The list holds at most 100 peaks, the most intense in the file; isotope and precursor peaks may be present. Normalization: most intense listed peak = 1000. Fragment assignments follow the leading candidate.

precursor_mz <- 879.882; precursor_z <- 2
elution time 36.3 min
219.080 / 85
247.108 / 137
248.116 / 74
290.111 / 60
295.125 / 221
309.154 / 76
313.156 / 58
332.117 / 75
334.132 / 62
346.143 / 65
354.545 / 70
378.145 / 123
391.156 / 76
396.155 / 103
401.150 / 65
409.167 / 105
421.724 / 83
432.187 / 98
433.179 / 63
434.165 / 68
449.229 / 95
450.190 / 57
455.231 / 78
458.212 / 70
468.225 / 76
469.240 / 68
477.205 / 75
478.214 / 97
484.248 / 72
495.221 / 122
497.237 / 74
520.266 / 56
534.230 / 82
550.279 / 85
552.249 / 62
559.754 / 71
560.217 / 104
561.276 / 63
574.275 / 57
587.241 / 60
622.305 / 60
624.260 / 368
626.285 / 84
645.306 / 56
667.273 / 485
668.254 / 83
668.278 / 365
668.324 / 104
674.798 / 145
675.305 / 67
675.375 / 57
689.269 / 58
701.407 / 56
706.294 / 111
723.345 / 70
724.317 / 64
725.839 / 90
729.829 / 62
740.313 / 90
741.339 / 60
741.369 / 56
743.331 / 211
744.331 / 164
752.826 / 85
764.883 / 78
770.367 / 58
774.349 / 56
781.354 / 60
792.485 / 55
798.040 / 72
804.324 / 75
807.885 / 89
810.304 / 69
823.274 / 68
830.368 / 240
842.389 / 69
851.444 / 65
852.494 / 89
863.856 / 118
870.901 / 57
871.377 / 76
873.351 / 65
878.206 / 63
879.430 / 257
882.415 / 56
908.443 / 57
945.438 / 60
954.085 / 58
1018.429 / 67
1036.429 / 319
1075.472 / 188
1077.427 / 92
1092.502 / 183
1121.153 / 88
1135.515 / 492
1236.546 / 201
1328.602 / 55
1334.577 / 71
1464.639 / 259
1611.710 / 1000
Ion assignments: 1611.710 b15, 1135.515 b11, 667.273 b6, 624.260 y5, 668.278 b6 iso1, 1036.429 b10, 1464.639 b14, 295.125 y2, 1236.546 b12, 1075.472 y10-NH3, 1092.502 y10, 247.108 b2-H2O, 378.145 b3-H2O, 495.221 b4, 706.294 y6-NH3, 409.167 y3, 396.155 b3, 534.230 b5-H2O, 391.156 y3-H2O, 871.377 precursor-NH3 2+, 477.205 internal TNNF, 723.345 y6, 469.240 internal PSGQV, 1018.429 b10-H2O, 552.249 b5
Best match: YTMVGDPSGQVTNNFE (confidence 0.99)
Modifications: none
Calculated mass: 1757.7567 Da
Cleavages seen: 10 of 15
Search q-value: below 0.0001
Protein: Alkyl hydroperoxide reductase C (CCNA_03012, A0A0H3CDP2)
Species: Caulobacter vibrioides
Observed mass: 1757.749 Da
Termini: one end was not made by the enzyme
Residues whose order the peaks leave open: Y1-M3, P7-Q10

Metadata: Taxonomy: Caulobacter vibrioides NA1000. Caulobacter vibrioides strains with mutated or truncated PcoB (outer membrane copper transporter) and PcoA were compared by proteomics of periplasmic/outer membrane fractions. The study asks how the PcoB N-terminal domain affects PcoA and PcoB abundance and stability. Sample details: strain: NA1000; medium: PYE. The protease used was trypsin. The instrument in this experiment was timsTOF Pro.